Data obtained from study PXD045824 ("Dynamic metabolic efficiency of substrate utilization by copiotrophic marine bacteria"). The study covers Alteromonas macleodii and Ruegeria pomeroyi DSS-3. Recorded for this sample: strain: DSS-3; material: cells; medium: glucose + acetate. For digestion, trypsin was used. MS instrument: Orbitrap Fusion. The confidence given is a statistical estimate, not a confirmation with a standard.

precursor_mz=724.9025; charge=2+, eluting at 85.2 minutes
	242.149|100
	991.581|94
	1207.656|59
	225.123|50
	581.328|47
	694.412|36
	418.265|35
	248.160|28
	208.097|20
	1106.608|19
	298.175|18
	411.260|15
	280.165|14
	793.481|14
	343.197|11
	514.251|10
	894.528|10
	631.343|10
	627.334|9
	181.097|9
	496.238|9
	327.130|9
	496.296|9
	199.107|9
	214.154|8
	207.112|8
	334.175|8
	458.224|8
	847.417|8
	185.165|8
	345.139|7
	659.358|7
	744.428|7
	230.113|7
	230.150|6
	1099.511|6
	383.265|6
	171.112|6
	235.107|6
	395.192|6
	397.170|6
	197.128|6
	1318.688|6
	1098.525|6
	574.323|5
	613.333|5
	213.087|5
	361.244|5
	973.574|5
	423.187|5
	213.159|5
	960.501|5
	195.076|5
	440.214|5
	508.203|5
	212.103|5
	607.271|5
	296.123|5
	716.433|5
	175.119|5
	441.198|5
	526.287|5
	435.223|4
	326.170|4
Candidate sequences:
* LQTDPTVIYGITK, near certain, 99%
Molecular formula: C66H109N15O21; Error: -1.2 ppm; Cleavages seen: 10 of 12; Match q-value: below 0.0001; Stretches of unproven order: L1-Q2, T12-K13
Identified fragments:
- 171.11: int. GI
- 181.10: int. PT-H2O
- 185.17: int. VI-CO
- 199.11: int. PT
- 212.10: int. QT-H2O
- 213.09: int. DP
- 213.16: int. VI
- 214.15: a2
- 225.12: b2-NH3
- 230.11: int. QT
- 230.15: y2-H2O
- 242.15: b2
- 248.16: y2
- 280.17: int. PTV-H2O
- 298.18: int. PTV
- 326.17: b3-NH3
- 327.13: int. QTD-H2O
- 334.18: int. IYG
- 343.20: b3
- 345.14: int. QTD
- 361.24: y3
- 411.26: int. PTVI
- 418.27: y4
- 435.22: int. YGIT
- 440.21: b4-H2O
- 441.20: b4-NH3
- 458.22: b4
- 496.30: y9++
- 574.32: int. PTVIY
- 581.33: y5
- 631.34: int. PTVIYG
- 659.36: y12-H2O++
- 694.41: y6
- 793.48: y7
- 894.53: y8
- 973.57: y9-H2O
- 991.58: y9
- 1106.61: y10
- 1207.66: y11
- 1318.69: y12-NH3